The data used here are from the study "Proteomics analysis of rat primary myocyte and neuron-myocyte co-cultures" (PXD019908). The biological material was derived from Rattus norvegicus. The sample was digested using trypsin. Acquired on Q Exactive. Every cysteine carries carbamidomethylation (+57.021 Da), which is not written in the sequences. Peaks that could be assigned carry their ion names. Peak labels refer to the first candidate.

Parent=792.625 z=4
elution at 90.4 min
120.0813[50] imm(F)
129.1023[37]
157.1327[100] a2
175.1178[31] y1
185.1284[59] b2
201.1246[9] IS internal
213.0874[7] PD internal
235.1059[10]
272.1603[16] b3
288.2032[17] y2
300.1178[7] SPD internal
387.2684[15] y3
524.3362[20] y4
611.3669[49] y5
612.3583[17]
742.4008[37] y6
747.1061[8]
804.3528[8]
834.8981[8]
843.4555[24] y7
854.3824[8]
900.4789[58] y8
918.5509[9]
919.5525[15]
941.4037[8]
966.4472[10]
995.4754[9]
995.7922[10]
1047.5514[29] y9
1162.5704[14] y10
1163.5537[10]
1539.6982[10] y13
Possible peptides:
1. AISPDKDNFHFEVKDDFDFGTMSHVIR: 99%
Calculated monoisotopic mass: 3166.4818 Da
Protein: proton-translocating NAD(P)(+) transhydrogenase (Nnt, A0A8I6A0P0)
Neutral mass: 3166.471 Da
Order taken from the database: A1-I2, P4-K14, D15-F17